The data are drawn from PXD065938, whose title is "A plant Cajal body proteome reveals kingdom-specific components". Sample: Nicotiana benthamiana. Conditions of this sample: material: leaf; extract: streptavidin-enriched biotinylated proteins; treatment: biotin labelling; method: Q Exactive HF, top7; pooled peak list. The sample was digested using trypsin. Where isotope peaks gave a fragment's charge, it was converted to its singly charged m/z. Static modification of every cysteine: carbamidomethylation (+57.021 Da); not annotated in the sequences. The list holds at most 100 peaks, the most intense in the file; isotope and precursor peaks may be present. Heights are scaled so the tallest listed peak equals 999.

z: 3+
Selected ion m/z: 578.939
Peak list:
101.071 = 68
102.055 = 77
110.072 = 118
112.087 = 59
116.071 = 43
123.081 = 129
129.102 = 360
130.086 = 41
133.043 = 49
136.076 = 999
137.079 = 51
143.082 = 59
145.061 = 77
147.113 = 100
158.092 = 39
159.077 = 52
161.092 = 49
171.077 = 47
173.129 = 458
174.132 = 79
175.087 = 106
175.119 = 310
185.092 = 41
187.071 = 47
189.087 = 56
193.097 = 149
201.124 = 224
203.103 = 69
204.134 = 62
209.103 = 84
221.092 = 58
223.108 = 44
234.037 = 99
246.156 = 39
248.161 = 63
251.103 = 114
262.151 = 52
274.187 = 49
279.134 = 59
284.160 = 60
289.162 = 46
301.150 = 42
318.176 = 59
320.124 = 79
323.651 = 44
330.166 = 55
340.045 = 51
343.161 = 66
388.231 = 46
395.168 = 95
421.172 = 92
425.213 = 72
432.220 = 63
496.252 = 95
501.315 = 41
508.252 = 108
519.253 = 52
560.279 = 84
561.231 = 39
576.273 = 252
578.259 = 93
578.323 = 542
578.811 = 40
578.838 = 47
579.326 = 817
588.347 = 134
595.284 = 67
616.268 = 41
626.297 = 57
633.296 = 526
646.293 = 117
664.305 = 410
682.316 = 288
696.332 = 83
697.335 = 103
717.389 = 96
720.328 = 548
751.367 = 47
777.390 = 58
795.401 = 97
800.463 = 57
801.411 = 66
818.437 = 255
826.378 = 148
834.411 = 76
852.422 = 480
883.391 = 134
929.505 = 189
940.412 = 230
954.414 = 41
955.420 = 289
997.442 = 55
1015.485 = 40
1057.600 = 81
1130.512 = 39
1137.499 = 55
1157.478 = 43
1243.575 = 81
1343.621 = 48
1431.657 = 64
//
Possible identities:
1) HAGELSSLGYSGGSNNGK [99%]
PTMs: none; Molecular formula: C71H111N23O28; Share of listed intensity explained: 54%; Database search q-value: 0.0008; Observed mass: 1733.795 Da; Order taken from the database: H1-A2, G3-E4
Interpreted peaks:
136.076 → imm(Y)
720.328 → y8
633.296 → y7
852.422 → b9
173.129 → LS-28 internal
664.305 → b7-18
129.102 → y1-18
682.316 → b7
576.273 → y6
940.412 → y10
201.124 → LS internal
193.097 → GY-28 internal
883.391 → y9
110.072 → imm(H)
251.103 → YS internal
508.252 → b5
147.113 → y1
795.401 → b8
395.168 → b4
209.103 → b2
174.132 → LS-28 internal isotope
145.061 → SG internal
102.055 → imm(E)
834.411 → b9-18
595.284 → b6
432.220 → y4
204.134 → y2
318.176 → y3
777.390 → b8-18
221.092 → GY internal
330.166 → ELS internal
159.077 → GE-28 internal
519.253 → y5
137.079 → imm(Y) isotope
187.071 → GE internal
223.108 → YS-28 internal
301.150 → y3-17
130.086 → y1-17
616.268 → y7-17
1015.485 → b10